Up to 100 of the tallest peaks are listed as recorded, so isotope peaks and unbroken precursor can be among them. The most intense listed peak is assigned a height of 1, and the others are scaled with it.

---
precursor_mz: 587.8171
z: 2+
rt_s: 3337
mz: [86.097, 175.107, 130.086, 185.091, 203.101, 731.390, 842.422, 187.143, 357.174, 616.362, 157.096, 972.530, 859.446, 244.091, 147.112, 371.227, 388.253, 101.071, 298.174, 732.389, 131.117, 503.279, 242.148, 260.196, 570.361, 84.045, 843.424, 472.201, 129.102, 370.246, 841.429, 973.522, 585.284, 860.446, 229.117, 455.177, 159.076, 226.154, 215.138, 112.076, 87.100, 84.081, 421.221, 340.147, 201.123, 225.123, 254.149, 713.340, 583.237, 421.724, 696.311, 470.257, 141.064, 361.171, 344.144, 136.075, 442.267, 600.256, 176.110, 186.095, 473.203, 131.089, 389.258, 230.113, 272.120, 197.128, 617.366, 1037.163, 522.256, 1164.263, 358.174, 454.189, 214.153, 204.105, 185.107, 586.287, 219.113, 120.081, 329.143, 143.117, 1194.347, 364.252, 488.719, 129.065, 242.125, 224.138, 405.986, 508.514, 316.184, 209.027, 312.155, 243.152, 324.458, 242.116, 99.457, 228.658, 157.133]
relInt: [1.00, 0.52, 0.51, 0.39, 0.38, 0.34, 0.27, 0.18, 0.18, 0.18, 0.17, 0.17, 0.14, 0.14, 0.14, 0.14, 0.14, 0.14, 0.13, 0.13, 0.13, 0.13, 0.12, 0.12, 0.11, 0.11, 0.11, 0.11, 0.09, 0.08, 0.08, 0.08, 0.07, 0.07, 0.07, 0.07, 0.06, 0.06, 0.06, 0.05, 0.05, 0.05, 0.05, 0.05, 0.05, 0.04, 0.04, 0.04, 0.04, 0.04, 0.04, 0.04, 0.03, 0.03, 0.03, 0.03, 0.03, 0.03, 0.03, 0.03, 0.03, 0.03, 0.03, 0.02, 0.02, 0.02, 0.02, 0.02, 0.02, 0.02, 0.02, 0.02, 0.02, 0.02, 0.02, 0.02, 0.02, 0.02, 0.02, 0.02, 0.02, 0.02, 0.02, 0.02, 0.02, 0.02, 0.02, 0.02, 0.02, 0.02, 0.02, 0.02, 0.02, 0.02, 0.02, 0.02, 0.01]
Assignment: TTLQDLDQLK - 0.99
Chemical formula: C50H87N13O19 | Error: -3.8 ppm | Share of listed intensity explained: 79% | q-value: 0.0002 | From protein: Ribose-5-phosphate isomerase A (rpiA, A0A0K2G6W0) | Taxon: Nitrospira moscoviensis | Order not fixed by the main ion series: none
Fragment assignments:
ion	m/z
y1	147.112
y2	260.196
y3	388.253
y4	503.279
y5	616.362
y6	731.390
y7	859.446
y8	972.530
b2	203.101
b3	316.184
y1-H2O	129.102
y1-NH3	130.086
y3-NH3	371.227
y7-H2O	841.429
y7-NH3	842.422
y7-H2O++	421.221
b2-H2O	185.091
b3-H2O	298.174
a2	175.107
int TL-CO	187.143
int TL-H2O	197.128
int DL-CO	201.123
int LQ-CO	214.153
int TL	215.138
int DL	229.117
int LQ	242.148
int QD	244.091
int DLD	344.144
int LQD	357.174
int LQDL	470.257
int QDLD	472.201
immonium Q-NH3	84.045
immonium K-NH3	84.081
immonium L/I	86.097
immonium Q	101.071
immonium L/I isotope	87.100
y1-NH3 isotope	131.089
a2 isotope	176.110
b2-H2O isotope	186.095
b2 isotope	204.105
int LQ isotope	243.152
int LQD isotope	358.174
y3 isotope	389.258
y7-H2O++ isotope	421.724
int QDLD isotope	473.203
y5 isotope	617.366
y6 isotope	732.389
y7-NH3 isotope	843.424
y7 isotope	860.446

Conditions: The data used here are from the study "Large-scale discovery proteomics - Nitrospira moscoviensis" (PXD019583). The sample originates from Nitrospira moscoviensis. Sample details: run type: fraction series; strain: M-1; genome: NZ_CP011801.1; material: cells; medium: NOB mineral salts medium with nitrite; setting: membrane bioreactor, steady state; extract: soluble protein fraction, high pH reversed-phase fractionated; fraction: high pH fraction 2. The digestion used trypsin. The instrument used was Q Exactive.